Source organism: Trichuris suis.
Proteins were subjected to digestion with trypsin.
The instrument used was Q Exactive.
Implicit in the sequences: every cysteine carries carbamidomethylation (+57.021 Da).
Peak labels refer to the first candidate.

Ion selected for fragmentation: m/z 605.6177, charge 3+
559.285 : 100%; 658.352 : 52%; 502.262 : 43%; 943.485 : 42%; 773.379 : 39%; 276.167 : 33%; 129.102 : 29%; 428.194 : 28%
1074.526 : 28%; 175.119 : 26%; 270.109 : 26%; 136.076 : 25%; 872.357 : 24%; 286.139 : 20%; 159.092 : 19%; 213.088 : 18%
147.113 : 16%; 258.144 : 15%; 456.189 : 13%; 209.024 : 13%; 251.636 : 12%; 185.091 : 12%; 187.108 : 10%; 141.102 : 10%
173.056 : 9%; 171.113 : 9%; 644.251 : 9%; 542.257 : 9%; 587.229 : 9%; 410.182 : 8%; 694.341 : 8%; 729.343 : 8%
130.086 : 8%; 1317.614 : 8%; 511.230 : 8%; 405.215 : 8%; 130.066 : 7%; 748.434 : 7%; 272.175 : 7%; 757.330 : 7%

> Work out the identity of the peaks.
mz,ion
175.119,y1
276.167,y2
502.262,y4
251.636,y4^2
559.285,y5
658.352,y6
773.379,y7
943.485,y9
1074.526,y10
173.056,b2
286.139,b3
872.357,b8
542.257,y5-NH3
258.144,a3
171.113,internal GI
185.091,internal PD-CO
213.088,internal PD
270.109,internal PDG
456.189,internal PDGW
587.229,internal PDGWM
644.251,internal PDGWMG
159.092,Imm-W

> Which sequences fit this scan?
DGIPDGWMGLDVGPETR, 0.99

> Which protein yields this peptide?
Phosphoglycerate kinase (M513_03055, A0A085MFD5), residues 303 to 319.

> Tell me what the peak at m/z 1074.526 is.
The ion at m/z 1074.526 is y10, corresponding to the last 10 residues (MGLDVGPETR), charge 1+.

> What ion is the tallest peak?
m/z 559.285 is labelled y5, which refers to the last 5 residues (GPETR), charge 1+.